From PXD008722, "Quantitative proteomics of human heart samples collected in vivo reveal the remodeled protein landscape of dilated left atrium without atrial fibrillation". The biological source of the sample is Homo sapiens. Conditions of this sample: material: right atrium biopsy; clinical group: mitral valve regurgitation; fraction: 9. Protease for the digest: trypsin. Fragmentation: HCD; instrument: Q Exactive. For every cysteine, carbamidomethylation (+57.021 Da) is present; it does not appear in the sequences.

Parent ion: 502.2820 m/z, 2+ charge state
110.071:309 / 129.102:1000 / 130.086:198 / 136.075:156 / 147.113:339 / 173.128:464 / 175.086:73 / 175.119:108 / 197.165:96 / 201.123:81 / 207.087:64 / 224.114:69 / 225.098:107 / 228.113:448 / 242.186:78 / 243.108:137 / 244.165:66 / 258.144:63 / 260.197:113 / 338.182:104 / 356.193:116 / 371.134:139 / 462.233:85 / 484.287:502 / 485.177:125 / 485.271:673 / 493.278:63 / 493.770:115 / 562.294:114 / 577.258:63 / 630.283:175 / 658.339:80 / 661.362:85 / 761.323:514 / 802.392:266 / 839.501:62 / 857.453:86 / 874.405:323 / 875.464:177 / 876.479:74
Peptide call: KGLKDWEK
Confidence in the match: high
Lower-ranked matches: none
Precursor error: -0.4 ppm; Taxon: Homo sapiens; Precursor neutral mass: 1002.549 Da
Labelled peaks:
ion	m/z
y1-H2O	129.102
y1-NH3	130.086
y1	147.113
y2-H2O	258.144
b6-NH3++	356.193
y3	462.233
precursor-H2O++	493.278
precursor-NH3++	493.770
y4	577.258
b7	857.453
y7	875.464